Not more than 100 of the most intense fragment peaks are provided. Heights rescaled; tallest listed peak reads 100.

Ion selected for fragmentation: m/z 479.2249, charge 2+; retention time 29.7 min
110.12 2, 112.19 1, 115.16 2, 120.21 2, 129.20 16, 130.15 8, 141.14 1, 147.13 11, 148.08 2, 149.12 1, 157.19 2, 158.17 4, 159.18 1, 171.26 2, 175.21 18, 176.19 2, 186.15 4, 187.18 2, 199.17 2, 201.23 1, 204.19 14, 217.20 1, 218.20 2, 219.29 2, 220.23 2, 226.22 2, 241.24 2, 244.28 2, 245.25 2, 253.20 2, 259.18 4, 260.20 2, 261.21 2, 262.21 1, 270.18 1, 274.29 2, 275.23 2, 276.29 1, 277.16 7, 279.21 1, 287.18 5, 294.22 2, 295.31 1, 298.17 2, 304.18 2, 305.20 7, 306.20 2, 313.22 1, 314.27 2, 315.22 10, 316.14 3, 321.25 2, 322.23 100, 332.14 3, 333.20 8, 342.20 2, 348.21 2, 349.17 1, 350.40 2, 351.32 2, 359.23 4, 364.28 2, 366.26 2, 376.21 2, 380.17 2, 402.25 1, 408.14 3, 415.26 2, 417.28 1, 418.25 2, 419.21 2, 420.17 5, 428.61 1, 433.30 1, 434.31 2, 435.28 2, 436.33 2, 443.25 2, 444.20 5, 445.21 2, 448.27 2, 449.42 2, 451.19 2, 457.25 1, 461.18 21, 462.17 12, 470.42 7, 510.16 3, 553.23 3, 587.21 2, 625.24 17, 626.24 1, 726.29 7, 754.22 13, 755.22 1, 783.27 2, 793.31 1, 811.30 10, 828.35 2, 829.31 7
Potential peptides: {"QGFDTSFR": 0.98}
Formula: C42H60N12O14; Calculated mass: 956.4352 Da; Matched intensity: 35%; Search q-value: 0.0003; Neutral mass: 956.435 Da; Order not shown by the fragments: D4-S6
Ions assigned:
175.21 y1
186.15 b2
315.22 b3-18
322.23 y2
333.20 b3
415.26 y7^2
625.24 y5
626.24 y5 isotope

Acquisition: Digestion: trypsin. Note that the instrument was Orbitrap Fusion Lumos. Fragments were measured at unit resolution, so match them within 0.5 m/z.